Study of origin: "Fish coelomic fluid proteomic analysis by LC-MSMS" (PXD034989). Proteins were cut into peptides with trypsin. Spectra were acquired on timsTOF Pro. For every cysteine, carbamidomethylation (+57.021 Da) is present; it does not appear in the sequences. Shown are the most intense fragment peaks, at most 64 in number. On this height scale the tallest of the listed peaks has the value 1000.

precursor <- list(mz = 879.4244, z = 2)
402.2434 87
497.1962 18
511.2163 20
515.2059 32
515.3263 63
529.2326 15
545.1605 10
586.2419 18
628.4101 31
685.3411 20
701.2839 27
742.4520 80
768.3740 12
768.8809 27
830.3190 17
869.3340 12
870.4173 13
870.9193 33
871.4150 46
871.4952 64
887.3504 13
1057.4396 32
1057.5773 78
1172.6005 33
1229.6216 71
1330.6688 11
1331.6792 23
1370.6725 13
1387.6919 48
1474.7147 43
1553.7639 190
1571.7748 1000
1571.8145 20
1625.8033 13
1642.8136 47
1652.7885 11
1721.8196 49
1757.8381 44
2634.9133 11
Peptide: DAPSGTGDWENLINLR
Match confidence: 99%
Formula: C75H116N22O27 | Theoretical neutral mass: 1756.8380 Da | Precursor error: -2.1 ppm | Share of listed intensity explained: 88% | Precursor neutral mass: 1756.834 Da | Stretches of unproven order: N14-R16
Ions assigned: {"y3": 402.2434, "b6-H2O": 511.2163, "int(PSGTGD)": 515.2059, "y4": 515.3263, "b7": 586.2419, "y5": 628.4101, "y12-H2O 2+": 685.3411, "y6": 742.4520, "b9-H2O": 869.3340, "precursor-H2O 2+": 870.4173, "precursor-NH3 2+": 870.9193, "precursor-NH3 2+ isotope": 871.4150, "y7": 871.4952, "b9": 887.3504, "y8": 1057.5773, "y9": 1172.6005, "y10": 1229.6216, "y11": 1330.6688, "y12-NH3": 1370.6725, "y12": 1387.6919, "y13": 1474.7147, "y14-H2O": 1553.7639, "y14": 1571.7748, "y15": 1642.8136, "precursor": 1757.8381}